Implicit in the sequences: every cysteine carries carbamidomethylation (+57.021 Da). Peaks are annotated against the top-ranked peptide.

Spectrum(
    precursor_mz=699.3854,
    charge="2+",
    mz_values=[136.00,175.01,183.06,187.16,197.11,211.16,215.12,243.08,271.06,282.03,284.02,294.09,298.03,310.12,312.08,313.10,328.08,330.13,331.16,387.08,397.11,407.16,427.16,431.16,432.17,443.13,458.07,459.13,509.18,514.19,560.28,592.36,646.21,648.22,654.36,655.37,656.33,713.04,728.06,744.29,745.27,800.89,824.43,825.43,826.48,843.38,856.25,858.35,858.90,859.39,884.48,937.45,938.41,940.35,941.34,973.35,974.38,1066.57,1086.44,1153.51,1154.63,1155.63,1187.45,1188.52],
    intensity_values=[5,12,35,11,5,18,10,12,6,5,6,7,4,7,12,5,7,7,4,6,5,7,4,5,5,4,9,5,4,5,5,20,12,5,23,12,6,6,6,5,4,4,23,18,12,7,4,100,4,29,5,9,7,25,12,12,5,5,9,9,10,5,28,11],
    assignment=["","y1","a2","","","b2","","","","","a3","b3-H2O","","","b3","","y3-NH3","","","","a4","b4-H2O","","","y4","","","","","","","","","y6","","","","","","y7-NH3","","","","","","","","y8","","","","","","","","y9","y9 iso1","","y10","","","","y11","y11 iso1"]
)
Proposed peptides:
  PITLDPLSESLGR (99%)
Monoisotopic mass: 1396.7562 Da | Precursor error: +0.0 ppm | Intensity explained: 42% | Bond coverage: 7 of 12 | Protein match: N-acyl-D-glucosamine 2-epimerase (Tery_5018, Q10UZ4) | Residues: 284-296 | Observed mass: 1396.756 Da | Peptide ends: one end was not made by the enzyme

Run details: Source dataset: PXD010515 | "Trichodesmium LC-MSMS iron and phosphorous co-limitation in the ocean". The biological source of the sample is Trichodesmium erythraeum IMS101. Sample details: strain: IMS101. Protein cleavage by trypsin. Mass spectrometer: Orbitrap Fusion. Expect fragment mass errors of up to 0.5 m/z.